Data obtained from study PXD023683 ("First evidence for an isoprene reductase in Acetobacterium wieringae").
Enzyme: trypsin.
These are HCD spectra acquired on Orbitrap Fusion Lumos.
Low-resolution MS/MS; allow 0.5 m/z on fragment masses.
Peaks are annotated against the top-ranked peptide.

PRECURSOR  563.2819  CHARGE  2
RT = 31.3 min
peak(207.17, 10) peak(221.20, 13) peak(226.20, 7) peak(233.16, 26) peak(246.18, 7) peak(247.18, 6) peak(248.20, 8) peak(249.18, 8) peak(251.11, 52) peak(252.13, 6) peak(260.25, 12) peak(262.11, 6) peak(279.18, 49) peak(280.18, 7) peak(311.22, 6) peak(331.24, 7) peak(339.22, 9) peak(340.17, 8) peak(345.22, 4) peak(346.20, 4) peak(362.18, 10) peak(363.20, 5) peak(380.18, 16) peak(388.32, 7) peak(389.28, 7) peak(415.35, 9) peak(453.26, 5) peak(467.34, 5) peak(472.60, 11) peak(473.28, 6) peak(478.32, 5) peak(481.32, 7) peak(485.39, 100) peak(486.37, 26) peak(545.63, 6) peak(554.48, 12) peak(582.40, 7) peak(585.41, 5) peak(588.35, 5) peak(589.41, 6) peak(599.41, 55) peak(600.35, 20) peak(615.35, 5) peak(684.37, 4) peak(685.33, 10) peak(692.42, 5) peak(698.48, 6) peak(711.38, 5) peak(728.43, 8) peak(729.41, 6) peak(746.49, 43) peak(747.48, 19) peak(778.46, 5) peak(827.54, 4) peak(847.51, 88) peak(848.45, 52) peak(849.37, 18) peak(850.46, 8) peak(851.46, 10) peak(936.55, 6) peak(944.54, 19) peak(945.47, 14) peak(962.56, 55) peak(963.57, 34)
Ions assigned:
m/z 251.11: a2+
m/z 260.25: y2+
m/z 279.18: b2+
m/z 331.24: y3+
m/z 362.18: b3-H2O+
m/z 380.18: b3+
m/z 388.32: y4+
m/z 415.35: y8-H2O++
m/z 467.34: y5-H2O+
m/z 485.39: y5+
m/z 486.37: y5+ iso1
m/z 554.48: precursor-H2O++
m/z 582.40: y6-NH3+
m/z 599.41: y6+
m/z 600.35: y6+ iso1
m/z 728.43: y7-H2O+
m/z 746.49: y7+
m/z 747.48: y7+ iso1
m/z 778.46: b7-NH3+
m/z 847.51: y8+
m/z 848.45: y8+ iso1
m/z 944.54: y9-H2O+
m/z 945.47: y9-H2O+ iso1
m/z 962.56: y9+
m/z 963.57: y9+ iso1
Sequence: YDTFNPGALK
How sure: 99%
Runners-up: nothing close
PTMs: none; Molecular formula: C52H76N12O16; Matched intensity: 71%; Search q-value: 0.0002; Order not shown by the fragments: L9-K10